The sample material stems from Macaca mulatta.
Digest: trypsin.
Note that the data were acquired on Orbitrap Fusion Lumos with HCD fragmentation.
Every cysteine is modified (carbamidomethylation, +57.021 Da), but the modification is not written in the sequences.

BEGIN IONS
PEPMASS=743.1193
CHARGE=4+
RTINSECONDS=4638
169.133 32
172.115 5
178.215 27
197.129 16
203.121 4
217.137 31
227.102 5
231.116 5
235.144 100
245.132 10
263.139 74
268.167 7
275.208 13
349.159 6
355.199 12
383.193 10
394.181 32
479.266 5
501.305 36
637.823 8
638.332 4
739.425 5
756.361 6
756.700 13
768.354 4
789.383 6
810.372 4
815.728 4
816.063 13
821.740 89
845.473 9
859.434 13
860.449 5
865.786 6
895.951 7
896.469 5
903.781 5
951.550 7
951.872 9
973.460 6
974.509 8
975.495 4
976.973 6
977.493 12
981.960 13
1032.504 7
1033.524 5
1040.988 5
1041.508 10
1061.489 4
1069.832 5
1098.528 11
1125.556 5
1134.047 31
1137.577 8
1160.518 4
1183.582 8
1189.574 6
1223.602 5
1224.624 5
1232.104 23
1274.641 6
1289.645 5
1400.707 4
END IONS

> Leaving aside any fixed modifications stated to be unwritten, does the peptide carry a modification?
The answer is no.

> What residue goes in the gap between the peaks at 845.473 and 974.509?
Taking the difference yields 129.036, in agreement with glutamate (E), residue mass 129.043.

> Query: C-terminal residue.
Lysine, symbol K.

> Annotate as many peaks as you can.
y2 275.208 | y4 501.305 | y8 845.473 | y9 974.509 | y10 1137.577 | y11 1274.641 | y11 2+ 637.823 | y16 2+ 976.973 | y18 2+ 1098.528 | y19 2+ 1134.047 | y19 3+ 756.361 | y20 2+ 1183.582 | y20 3+ 789.383 | y21 2+ 1232.104 | y21 3+ 821.740 | y22 3+ 859.434 | b2 263.139 | b3 394.181 | y17-NH3 2+ 1032.504 | y21-NH3 2+ 1223.602 | b2-H2O 245.132 | a2 235.144 | int PV-CO 169.133 | int PV 197.129 | int VM-CO 203.121 | int PE 227.102 | int VM 231.116 | int PVA 268.167 | int PEK 355.199 | int PVAD 383.193 | y19 3+ M+1 756.700

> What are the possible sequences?
YVMLPVADQYNCIKHYEGSTVPEKK
Match confidence: almost certain, 99%
Other contenders: none

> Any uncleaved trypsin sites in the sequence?
The chain stayed uncut after K14 and K24, which makes 2.

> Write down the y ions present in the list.
y2, y4, y8, y9, y10, y11, y16, y18, y19, y20, y21 and y22.

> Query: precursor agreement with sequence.
Error in ppm: +0.6 (calculated m/z 743.1189).

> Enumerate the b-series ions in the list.
b2 and b3.